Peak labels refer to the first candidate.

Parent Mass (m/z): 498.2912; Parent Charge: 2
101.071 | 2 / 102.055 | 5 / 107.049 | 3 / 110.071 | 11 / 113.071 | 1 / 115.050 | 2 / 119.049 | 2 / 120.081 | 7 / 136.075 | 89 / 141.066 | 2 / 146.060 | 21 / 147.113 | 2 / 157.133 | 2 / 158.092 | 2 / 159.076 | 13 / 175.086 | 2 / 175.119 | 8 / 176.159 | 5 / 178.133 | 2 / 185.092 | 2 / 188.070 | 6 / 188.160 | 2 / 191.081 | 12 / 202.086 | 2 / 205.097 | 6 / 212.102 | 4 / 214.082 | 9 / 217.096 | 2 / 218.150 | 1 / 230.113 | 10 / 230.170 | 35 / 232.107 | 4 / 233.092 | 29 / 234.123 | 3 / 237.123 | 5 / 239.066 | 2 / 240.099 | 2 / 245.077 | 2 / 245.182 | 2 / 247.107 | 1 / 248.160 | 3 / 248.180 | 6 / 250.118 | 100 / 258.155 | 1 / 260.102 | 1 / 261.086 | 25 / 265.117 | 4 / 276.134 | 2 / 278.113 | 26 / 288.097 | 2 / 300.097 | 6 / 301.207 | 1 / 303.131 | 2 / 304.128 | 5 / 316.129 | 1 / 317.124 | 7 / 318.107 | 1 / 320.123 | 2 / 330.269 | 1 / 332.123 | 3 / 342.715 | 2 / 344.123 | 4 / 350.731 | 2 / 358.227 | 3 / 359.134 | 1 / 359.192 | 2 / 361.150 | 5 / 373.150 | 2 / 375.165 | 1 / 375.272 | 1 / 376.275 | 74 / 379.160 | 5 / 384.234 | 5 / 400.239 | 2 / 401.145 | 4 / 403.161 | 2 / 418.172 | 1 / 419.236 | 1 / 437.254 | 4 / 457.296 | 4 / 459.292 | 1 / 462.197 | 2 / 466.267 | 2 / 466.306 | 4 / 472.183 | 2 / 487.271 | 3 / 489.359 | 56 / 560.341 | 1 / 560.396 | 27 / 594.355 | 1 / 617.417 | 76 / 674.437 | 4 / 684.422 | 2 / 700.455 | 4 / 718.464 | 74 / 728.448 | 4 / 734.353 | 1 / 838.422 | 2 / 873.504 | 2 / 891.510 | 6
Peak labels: immonium Y 136.08; internal TG-H2O 141.07; internal TG 159.08; internal TGA-H2O 212.10; internal TGA 230.11; cleaved tag 230.17; internal YT-CO 237.12; internal YT-H2O 247.11; a2 250.12; b2-H2O 260.10; b2-NH3 261.09; internal YT 265.12; b2 278.11; y5-H2O^2+ 350.73; b3-H2O 361.15; y1 376.28; b3 379.16; b4-H2O 418.17; y2 489.36; y3 560.40; y4 617.42; y5-H2O 700.46; y5 718.46
Candidates:
1) NYTGALK(tmt) (prob. 0.98)
Elemental formula: C42[13C]4H75N10[15N]O13
Intensity explained: 70%
Bonds covered: 5 of 6
Taxon: Nematostella vectensis

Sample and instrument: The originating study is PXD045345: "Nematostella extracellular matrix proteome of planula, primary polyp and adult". The sample was taken from Nematostella vectensis. The sample: material: decellularized mesoglea (extracellular matrix). Digestion protease: trypsin. The mass spectrometer was Q Exactive.